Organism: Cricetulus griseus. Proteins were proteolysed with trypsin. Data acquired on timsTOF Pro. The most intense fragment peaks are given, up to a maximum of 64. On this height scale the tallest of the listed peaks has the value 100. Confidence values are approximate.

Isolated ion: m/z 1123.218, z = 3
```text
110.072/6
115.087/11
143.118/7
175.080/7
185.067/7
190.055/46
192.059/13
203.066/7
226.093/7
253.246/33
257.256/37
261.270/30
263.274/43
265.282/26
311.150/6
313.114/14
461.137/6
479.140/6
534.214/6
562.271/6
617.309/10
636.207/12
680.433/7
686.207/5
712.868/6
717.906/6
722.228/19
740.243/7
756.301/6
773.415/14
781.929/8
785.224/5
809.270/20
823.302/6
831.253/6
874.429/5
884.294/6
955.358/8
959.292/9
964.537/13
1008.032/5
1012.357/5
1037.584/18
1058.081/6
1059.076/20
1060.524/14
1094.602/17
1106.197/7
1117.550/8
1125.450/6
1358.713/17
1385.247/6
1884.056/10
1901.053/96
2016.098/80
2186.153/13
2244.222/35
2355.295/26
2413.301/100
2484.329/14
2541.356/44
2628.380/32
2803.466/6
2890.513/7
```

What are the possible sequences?
[+42.0106]-M[+15.9949]DSSSSSSGAGLGAVDPQLQHFIEVETQK[+304.2071] (prob. 99%)

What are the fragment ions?
110.072,imm H
190.055,b1
203.066,DS internal
461.137,b4-H2O
479.140,b4
680.433,y3
717.906,y9^2
722.228,b7-H2O
740.243,b7
773.415,y10-NH3^2
781.929,y10^2
809.270,b8-H2O
884.294,b9
1012.357,b11
1037.584,y6
1058.081,y15^2
1117.550,precursor-NH3^3
1125.450,b12
1884.056,y13-NH3
1901.053,y13
2016.098,y14
2186.153,y16
2413.301,y19
2484.329,y20
2541.356,y21
2628.380,y22

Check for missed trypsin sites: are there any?
Count: 0.

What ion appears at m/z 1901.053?
m/z 1901.053 is assigned as y13, that is, the last 13 residues (PQLQHFIEVETQK), charge 1+.